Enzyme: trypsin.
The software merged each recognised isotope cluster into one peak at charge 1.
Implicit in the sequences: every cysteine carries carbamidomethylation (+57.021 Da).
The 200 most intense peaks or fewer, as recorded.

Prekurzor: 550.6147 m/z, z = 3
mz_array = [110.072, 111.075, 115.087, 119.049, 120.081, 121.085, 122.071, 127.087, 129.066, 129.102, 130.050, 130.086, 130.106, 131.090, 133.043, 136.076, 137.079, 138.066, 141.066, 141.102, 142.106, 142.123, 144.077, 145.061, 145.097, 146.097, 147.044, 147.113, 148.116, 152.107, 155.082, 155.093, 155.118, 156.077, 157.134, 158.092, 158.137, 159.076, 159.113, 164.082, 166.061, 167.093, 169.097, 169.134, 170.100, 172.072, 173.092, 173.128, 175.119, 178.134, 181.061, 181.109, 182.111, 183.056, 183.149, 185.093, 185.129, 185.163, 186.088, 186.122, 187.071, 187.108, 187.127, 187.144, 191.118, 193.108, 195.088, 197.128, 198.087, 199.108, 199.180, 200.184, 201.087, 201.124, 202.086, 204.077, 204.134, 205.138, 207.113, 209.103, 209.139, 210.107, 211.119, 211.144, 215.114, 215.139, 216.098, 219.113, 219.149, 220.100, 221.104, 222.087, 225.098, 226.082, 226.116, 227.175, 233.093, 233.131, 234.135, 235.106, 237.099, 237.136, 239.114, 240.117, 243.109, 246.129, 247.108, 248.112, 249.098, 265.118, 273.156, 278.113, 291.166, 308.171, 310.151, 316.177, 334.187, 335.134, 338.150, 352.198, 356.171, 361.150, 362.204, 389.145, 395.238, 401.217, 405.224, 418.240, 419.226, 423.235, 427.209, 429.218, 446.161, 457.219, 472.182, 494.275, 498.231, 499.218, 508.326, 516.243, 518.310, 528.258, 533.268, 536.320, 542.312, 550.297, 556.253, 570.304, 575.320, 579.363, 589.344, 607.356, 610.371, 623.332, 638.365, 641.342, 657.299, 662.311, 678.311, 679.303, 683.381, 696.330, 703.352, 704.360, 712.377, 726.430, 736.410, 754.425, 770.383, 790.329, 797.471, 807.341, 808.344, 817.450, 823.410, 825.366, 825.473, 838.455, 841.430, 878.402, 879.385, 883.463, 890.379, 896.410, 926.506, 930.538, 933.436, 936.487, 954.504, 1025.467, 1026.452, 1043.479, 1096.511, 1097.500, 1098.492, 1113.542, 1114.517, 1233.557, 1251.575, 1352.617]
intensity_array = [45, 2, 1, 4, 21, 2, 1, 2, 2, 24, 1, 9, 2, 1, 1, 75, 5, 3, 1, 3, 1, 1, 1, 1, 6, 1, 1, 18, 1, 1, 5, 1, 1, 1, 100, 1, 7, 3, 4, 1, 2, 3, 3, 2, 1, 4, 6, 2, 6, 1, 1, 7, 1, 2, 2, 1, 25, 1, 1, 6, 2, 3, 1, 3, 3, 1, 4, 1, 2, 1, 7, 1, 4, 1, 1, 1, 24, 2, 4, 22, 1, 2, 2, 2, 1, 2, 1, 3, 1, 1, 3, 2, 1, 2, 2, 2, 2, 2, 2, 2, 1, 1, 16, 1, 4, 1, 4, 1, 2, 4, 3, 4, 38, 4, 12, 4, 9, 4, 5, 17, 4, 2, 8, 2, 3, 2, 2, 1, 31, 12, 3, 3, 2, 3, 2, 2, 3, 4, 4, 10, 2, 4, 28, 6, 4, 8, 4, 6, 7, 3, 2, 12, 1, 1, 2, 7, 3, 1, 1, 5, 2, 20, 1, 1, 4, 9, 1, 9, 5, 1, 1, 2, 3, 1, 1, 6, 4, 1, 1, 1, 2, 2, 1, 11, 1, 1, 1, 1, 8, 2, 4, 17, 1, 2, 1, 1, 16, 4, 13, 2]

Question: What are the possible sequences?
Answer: ALLTHAFAEYNGASGK
Probability correct: 99%

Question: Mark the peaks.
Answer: imm. H 110.07, imm. H isotope 111.08, imm. F 120.08, imm. F isotope 121.09, internal GA 129.07, y1-H2O 129.10, y1-NH3 130.09, y1-H2O isotope 130.11, y1-NH3 isotope 131.09, imm. Y 136.08, imm. Y isotope 137.08, internal AS-H2O 141.07, internal NG-CO 144.08, internal SG 145.06, y1 147.11, y1 isotope 148.12, a2 157.13, a2 isotope 158.14, internal AS 159.08, internal NG 172.07, y4-NH3²⁺ 173.09, internal HA-CO 181.11, internal HA-CO isotope 182.11, b2 185.13, y2-H2O 186.12, y2-NH3 187.11, y2-H2O isotope 187.13, internal LT-CO 187.14, internal AF-CO 191.12, internal LT-H2O 197.13, internal GAS-H2O 198.09, internal LL-CO 199.18, internal LL-CO isotope 200.18, internal AE 201.09, y2 204.13, y2 isotope 205.14, internal HA 209.10, internal HA isotope 210.11, internal TH-CO 211.12, internal LT 215.14, internal GAS 216.10, internal AF 219.11, internal TH-H2O 221.10, internal LL 227.18, internal TH 239.11, internal TH isotope 240.12, internal NGA 243.11, y3-H2O 273.16, internal YN 278.11, y3 291.17, internal THA 310.15, internal LTH-H2O 334.19, internal YNG 335.13, internal LTH 352.20, internal HAF 356.17, y4 362.20, y5-H2O 401.22, y5 419.23, internal LTHA 423.24, internal HAFA 427.21, internal THAF 457.22, a5 508.33, y6-NH3 516.24, b5-H2O 518.31, y6 533.27, b5 536.32, a6 579.36, b6-H2O 589.34, b6 607.36, y7-NH3 679.30, y7 696.33, a7 726.43, b7-H2O 736.41, b7 754.43, y8-NH3 808.34, y9-H2O 878.40, y9-NH3 879.39, y9 896.41, a9 926.51, b9-H2O 936.49, b9 954.50, y10-H2O 1025.47, y10-NH3 1026.45, y10 1043.48, y11-H2O 1096.51, y11-NH3 1097.50, y11 1114.52, y12-H2O 1233.56, y12 1251.58, y13 1352.62